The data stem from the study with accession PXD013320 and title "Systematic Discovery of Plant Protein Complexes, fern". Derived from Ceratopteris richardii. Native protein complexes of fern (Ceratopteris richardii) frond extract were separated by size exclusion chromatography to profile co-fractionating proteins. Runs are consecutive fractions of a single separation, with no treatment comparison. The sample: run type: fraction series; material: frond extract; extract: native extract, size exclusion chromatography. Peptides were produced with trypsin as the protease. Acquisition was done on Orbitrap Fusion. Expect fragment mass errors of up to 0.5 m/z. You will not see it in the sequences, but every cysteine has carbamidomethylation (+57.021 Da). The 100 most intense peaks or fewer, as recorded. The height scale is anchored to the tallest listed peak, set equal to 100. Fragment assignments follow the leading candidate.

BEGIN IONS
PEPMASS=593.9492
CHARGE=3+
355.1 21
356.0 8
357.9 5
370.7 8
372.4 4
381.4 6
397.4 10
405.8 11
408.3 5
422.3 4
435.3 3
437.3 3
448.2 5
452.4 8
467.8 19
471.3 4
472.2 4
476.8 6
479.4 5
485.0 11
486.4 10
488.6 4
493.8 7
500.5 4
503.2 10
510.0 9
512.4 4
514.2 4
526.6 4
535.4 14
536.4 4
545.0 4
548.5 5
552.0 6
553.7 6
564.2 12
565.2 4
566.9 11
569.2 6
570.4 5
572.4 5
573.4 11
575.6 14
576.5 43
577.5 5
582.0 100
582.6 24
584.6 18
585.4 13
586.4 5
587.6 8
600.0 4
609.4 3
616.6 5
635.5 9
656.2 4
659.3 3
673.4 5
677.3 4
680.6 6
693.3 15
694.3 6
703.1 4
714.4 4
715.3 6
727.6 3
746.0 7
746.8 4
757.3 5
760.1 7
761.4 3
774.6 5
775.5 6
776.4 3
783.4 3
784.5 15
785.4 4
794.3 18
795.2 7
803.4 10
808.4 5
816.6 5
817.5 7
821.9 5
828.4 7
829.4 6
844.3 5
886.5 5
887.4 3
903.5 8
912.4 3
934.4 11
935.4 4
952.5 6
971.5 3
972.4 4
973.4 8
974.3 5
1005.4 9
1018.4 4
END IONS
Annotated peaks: 435.3 (y(3)); 564.2 (y(4)); 693.3 (y(5)); 794.3 (y(6)); 952.5 (y(8)); 471.3 (b(4)); 656.2 (b(6)); 757.3 (b(7)); 828.4 (b(8)); 803.4 (b(15)^2); 467.8 (y(8)-H2O^2); 784.5 (y(14)-H2O^2); 405.8 (b(8)-H2O^2); 535.4 (b(11)-H2O^2); 565.2 (y(4) isotope); 694.3 (y(5) isotope); 795.2 (y(6) isotope)
Best match: GHYLNATAGTTEEM[Oxidation]LR (prob. 99%)
Chemical formula: C74H118N22O27S | Calculated monoisotopic mass: 1778.8257 Da | Explained intensity: 20% | Backbone bonds with an ion: 9 of 15 | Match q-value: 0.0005 | Measured neutral mass: 1778.826 Da